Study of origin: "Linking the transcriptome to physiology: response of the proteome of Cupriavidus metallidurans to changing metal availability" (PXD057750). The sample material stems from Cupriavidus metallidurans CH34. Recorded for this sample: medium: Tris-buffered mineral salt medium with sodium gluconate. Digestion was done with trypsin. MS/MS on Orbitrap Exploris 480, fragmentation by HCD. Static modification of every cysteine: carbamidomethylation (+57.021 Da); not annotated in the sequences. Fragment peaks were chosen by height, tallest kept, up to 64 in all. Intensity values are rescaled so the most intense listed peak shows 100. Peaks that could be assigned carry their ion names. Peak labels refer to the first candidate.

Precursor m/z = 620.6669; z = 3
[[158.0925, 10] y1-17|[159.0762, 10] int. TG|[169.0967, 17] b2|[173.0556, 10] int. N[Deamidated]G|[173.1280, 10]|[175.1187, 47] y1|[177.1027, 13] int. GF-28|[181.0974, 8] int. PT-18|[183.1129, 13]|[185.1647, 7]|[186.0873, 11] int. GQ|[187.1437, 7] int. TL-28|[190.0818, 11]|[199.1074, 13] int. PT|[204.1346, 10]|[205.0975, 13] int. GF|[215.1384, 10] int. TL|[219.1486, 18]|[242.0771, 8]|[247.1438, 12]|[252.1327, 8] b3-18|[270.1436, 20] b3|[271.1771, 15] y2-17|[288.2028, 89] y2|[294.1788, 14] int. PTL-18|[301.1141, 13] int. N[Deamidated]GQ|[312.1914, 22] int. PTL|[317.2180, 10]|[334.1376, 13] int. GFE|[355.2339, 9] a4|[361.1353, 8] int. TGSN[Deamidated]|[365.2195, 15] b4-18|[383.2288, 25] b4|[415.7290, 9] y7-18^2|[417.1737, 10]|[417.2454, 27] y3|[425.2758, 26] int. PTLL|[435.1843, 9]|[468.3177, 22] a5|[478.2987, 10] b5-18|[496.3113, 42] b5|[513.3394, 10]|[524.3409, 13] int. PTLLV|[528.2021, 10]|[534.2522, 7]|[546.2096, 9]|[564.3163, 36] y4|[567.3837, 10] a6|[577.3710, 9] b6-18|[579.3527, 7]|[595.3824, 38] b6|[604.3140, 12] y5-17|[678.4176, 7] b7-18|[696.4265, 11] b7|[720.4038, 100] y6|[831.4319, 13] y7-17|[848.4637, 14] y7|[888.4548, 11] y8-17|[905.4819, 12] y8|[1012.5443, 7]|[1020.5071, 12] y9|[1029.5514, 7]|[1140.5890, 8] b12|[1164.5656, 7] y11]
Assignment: APTLLVTGSN[Deamidated]GQVGFELR, near certain
Modified residues: deamidation on N10
Intensity explained: 83%
Cleavages seen: 14 of 17
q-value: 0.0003
Species: Cupriavidus metallidurans
Residues whose order the peaks leave open: A1-P2, G8-S9, V13-G14